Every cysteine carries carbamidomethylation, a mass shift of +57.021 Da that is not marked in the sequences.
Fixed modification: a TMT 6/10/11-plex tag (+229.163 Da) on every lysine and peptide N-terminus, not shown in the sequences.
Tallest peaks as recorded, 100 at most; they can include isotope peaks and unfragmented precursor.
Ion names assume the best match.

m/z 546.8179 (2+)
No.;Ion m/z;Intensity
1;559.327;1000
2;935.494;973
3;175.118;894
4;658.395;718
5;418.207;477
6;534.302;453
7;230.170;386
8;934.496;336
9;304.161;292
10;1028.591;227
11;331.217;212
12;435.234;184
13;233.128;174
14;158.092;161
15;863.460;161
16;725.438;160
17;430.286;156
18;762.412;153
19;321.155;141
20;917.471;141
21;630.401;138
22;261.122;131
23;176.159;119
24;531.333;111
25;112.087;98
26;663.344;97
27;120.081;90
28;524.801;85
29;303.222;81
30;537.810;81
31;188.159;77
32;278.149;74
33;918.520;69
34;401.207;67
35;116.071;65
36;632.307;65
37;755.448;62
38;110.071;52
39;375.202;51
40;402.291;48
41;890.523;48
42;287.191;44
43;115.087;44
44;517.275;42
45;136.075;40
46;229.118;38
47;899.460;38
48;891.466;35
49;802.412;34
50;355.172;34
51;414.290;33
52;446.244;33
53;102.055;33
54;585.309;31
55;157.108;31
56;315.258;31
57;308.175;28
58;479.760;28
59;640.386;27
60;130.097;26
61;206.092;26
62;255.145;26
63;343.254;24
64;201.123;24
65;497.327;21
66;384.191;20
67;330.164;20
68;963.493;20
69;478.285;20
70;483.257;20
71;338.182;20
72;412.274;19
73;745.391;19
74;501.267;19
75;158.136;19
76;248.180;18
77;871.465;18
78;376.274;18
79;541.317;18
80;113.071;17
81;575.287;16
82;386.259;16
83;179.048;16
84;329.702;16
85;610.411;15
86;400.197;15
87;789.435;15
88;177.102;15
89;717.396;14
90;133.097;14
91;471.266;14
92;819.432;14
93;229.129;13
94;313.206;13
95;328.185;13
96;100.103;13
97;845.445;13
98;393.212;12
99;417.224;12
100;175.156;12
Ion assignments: 102.055 imm. E | 112.087 imm. R-NH3 | 136.075 imm. Y | 157.108 y1-H2O | 158.092 y1-NH3 | 175.118 y1 | 201.123 int VE-CO | 229.118 int VE | 230.170 cleaved tag | 233.128 int PY-CO | 261.122 int PY | 303.222 a1 | 321.155 y2-NH3 | 328.185 int VEV | 331.217 b1 | 338.182 y2 | 402.291 a2 | 412.274 b2-H2O | 417.224 y3-H2O | 418.207 y3-NH3 | 430.286 b2 | 435.234 y3 | 517.275 y4-NH3 | 531.333 a3 | 534.302 y4 | 537.810 precursor-H2O++ | 541.317 b3-H2O | 559.327 b3 | 630.401 a4 | 640.386 b4-H2O | 658.395 b4 | 663.344 y5 | 745.391 y6-NH3 | 755.448 b5 | 762.412 y6 | 918.520 b6
Candidates, best first: {"TVEVPYR": "99%"}
Precursor error: +3.2 ppm
Explained intensity: 61%
Bonds covered: 6 of 6
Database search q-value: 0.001
Taxon: Nematostella vectensis
Order not shown by the fragments: none

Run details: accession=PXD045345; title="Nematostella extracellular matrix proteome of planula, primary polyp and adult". Sample: Nematostella vectensis. Proteolysis was carried out with trypsin. Recorded on Q Exactive.